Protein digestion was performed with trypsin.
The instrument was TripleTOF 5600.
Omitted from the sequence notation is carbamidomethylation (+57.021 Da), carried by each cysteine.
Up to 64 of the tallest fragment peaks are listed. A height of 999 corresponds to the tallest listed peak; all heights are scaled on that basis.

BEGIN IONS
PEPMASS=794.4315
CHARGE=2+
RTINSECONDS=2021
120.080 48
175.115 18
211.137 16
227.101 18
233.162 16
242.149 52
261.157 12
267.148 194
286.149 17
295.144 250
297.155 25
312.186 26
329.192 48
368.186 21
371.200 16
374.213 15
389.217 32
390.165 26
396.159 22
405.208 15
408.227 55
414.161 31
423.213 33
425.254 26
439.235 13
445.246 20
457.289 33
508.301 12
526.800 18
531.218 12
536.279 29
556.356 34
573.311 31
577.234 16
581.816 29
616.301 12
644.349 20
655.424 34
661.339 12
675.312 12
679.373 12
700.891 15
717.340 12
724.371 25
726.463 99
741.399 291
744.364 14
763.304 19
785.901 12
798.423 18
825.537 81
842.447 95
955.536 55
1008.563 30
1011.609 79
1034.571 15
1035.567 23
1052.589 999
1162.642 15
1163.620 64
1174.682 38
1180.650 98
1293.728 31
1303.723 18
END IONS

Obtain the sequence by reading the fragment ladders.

The precursor appears at m/z 794.4315 with charge 2+; its neutral mass is 1586.848 Da.

y-ion series, C-terminus onward, starting at 19.018 (water plus a proton):
y 374.213: +355.195 = a gap of unknown composition
y 445.246: +71.033 = A
y 573.311: +128.065 = Q
y 644.349: +71.038 = A
y 741.399: +97.050 = P
y 842.447: +101.048 = T
y 955.536: +113.089 = L/I
y 1052.589: +97.053 = P
y 1180.650: +128.061 = Q
y 1293.728: +113.078 = L/I
Delta mass, final y ion to intact peptide (MH+): 294.13 = maybe F + F

b series from the N-terminal end, starting value H+ (1.007):
b2 295.144: +294.137 = maybe F + F
b3 408.227: +113.083 = L/I
b4 536.279: +128.052 = Q

Together the steps give {294.137}LQPLTPAQA{355.195}, with each open stretch written as its mass. L stands for leucine or isoleucine, which have the same mass.

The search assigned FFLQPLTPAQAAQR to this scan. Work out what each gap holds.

FF accounts for the 294.137 gap (calc. 294.137).
AQR accounts for the 355.195 gap (calc. 355.197).
Whole peptide: calculated 1586.857 Da, measured 1586.848.

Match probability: 0.99
Assignments: 374.213 [y3 +AQR], 445.246 [y4 +A], 573.311 [y5 +Q], 644.349 [y6 +A], 741.399 [y7 +P], 371.200 [y7++], 842.447 [y8 +T], 955.536 [y9 +L], 1052.589 [y10 +P], 526.800 [y10++], 1180.650 [y11 +Q], 1293.728 [y12 +L], 295.144 [b2 +FF], 408.227 [b3 +L], 536.279 [b4 +Q], 286.149 [y2-NH3], 724.371 [y7-NH3], 1034.571 [y10-H2O], 1035.567 [y10-NH3], 1162.642 [y11-H2O], 1163.620 [y11-NH3], 581.816 [y11-H2O++], 616.301 [b5-NH3], 267.148 [a2], 242.149 [int LQ], 261.157 [int FL], 297.155 [int PAQ], 389.217 [int FLQ], 120.080 [Imm-F]